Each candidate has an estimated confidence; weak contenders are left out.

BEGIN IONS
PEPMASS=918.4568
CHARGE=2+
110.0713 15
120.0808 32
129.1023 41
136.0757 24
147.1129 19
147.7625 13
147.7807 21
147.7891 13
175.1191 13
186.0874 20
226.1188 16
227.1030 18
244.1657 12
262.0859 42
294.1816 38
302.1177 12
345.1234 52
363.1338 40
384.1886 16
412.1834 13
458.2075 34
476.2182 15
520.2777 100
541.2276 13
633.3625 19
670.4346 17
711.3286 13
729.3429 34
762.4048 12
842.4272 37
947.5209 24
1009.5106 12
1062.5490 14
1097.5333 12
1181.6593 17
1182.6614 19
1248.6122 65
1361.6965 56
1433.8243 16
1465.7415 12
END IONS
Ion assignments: 520.2777 is y4, 1248.6122 is y11, 1361.6965 is y12, 129.1023 is y1-H2O, 294.1816 is y2, 120.0808 is imm F, 947.5209 is y8, 147.1129 is y1, 633.3625 is y5, 1062.5490 is y9, 762.4048 is y6
Best candidate: [Acetyl]-AM[Oxidation]TILGEDGKEIPEFK (0.99)
Modified residues: acetylation on the N-terminus and oxidation on M2
Molecular formula: C81H130N18O28S
Precursor error: -1.8 ppm
Intensity explained: 42%
Bonds covered: 9 of 15
Measured neutral mass: 1834.899 Da
Order not shown by the fragments: A1-I4, G6-E7, G9-K10, P13-E14

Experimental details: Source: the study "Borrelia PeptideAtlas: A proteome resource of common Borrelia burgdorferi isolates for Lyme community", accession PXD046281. Origin (species): Borreliella burgdorferi. Conditions of this sample: run type: fraction series; strain: B31-5A4; extract: total proteome, high pH reversed-phase fractionation; fraction: fraction 11.